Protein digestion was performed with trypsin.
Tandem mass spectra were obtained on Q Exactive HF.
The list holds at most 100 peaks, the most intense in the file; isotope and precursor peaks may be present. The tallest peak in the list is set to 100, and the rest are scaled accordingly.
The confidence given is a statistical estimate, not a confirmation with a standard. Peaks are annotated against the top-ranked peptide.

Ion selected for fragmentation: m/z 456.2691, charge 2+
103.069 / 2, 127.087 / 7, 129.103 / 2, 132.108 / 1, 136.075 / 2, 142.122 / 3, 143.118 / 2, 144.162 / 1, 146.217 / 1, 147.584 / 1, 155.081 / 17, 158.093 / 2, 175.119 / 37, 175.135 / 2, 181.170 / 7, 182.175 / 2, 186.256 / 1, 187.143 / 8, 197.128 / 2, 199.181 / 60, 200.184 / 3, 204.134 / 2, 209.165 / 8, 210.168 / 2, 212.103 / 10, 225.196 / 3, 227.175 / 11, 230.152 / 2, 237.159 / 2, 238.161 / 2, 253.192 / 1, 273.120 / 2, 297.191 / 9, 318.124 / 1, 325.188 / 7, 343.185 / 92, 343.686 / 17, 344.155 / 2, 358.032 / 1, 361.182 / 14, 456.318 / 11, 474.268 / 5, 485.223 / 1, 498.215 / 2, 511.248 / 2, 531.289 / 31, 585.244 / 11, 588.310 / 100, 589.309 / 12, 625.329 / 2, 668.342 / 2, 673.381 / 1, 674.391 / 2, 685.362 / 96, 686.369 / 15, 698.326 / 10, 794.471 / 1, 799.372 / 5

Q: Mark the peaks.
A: 127.087 int PG-CO, 155.081 int PG, 158.093 y(1)-NH3, 175.119 y(1), 199.181 a(2), 200.184 a(2)+i, 209.165 b(2)-H2O, 210.168 b(2)-H2O+i, 212.103 int PGG, 227.175 b(2), 273.120 y(2)-NH3, 325.188 int IPGG, 343.185 y(7)(2+), 343.686 y(7)(2+)+i, 344.155 y(3)-NH3, 361.182 y(3), 474.268 y(4), 511.248 int PGGIAD, 531.289 y(5), 588.310 y(6), 589.309 y(6)+i, 668.342 y(7)-NH3, 685.362 y(7), 686.369 y(7)+i

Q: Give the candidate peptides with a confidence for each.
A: IIPGGIADR
Confidence: 99%
Alternative assignments: none

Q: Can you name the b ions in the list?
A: b2.

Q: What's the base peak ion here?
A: The signal at m/z 588.310 corresponds to y(6), namely the last 6 residues (GGIADR), charge 1+.

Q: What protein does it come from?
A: Protein lin-7 homolog C (LIN7C, Q9NUP9), residues 122 to 130.

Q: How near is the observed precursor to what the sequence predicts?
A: Referenced to the computed m/z of 456.2691, the error is 0.0 ppm.